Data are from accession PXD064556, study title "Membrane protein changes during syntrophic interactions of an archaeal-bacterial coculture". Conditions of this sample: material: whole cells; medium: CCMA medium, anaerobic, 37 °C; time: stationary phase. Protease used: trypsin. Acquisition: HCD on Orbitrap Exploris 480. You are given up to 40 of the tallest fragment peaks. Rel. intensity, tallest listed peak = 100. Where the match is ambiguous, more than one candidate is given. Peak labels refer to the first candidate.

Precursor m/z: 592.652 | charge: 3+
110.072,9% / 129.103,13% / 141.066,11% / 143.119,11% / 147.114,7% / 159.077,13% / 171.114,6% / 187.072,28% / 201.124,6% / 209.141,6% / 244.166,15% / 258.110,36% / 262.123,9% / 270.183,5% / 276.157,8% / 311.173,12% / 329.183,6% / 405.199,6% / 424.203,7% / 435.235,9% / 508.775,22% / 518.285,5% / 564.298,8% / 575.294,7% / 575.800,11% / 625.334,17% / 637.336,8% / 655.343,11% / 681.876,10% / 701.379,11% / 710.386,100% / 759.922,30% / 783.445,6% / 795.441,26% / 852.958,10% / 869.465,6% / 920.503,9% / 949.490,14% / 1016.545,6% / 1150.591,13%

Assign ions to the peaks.
y1 147.114, y2 276.157, y3 405.199, y4 518.285, y5 655.343, y6 783.445, y7 920.503, y9 1150.591, y9++ 575.800, y10++ 625.334, y11++ 681.876, y12++ 710.386, y13++ 759.922, y14++ 795.441, y15++ 852.958, b2 187.072, b3 258.110, y1-H2O 129.103, y5-H2O 637.336, y12-H2O++ 701.379, a2 159.077, AV-CO internal 143.119, AV internal 171.114, VT internal 201.124, VGL internal 270.183, Imm-H 110.072

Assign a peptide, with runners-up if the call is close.
ADAVGLVTEHKHLEEK, high, 99%